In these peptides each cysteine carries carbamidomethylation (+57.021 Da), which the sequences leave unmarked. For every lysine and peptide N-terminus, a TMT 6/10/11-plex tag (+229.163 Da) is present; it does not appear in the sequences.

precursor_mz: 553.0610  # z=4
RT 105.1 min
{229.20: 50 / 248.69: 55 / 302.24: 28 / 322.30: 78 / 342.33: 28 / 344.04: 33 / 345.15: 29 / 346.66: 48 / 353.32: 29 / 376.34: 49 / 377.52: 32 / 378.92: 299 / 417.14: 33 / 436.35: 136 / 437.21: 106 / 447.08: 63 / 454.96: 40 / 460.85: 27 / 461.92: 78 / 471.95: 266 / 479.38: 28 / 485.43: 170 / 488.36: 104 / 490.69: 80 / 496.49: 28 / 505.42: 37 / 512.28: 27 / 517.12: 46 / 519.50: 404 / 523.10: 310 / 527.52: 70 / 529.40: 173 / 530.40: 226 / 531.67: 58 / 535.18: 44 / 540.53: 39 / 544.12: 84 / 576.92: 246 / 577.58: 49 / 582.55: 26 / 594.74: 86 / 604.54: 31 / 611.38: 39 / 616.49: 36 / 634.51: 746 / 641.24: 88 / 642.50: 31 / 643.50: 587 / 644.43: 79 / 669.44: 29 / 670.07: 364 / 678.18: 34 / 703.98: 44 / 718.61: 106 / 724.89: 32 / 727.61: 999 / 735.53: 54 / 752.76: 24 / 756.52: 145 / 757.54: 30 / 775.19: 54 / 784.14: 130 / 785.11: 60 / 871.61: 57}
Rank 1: QTALLDADDPVSQLHK
Confidence in the match: 99%
Runners-up: none
Mods: only the fixed ones
Chemical formula: C91[13C]8H163N23[15N]2O31
Calculated monoisotopic mass: 2208.2156 Da
Mass error: -0.3 ppm
Intensity explained: 72%
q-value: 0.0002
Protein match: Recombining binding protein suppressor of hairless (RBPJ, Q06330)
Organism: Homo sapiens
Neutral mass: 2208.215 Da
Residues the ladder does not order: Q1-A3, P10-H15
Assignments: y11++ at 727.61 | y9++ at 634.51 | b4 at 643.50 | y7++ at 519.50 | y10++ at 670.07 | y12+++ at 523.10 | b5++ or y8-H2O+++ at 378.92 | b7++ at 471.95 | y8++ at 576.92 | b3 at 530.40 | b8++ at 529.40 | y11+++ at 485.43 | b5 at 756.52 | b6++ at 436.35 | y12++ at 784.14 | y11-H2O++ at 718.61 | b4 M+1 at 644.43 | b6 at 871.61 | y1 at 376.34 | b5 M+1 at 757.54

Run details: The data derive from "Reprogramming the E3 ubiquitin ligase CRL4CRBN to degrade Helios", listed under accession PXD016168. Material from Homo sapiens was analysed. Recorded for this sample: run type: fraction series; strain: Jurkat; material: cells; health: T-cell acute lymphoblastic leukemia cell line; time: 4 hours; tmt channels: vehicle (DMSO) x3, ALV1 1 µM, ALV2 1 µM; fraction: 16. Protease used: trypsin. The mass spectrometer used was Orbitrap Fusion Lumos, with CID as the fragmentation method. Fragments were measured at unit resolution, so match them within 0.5 m/z.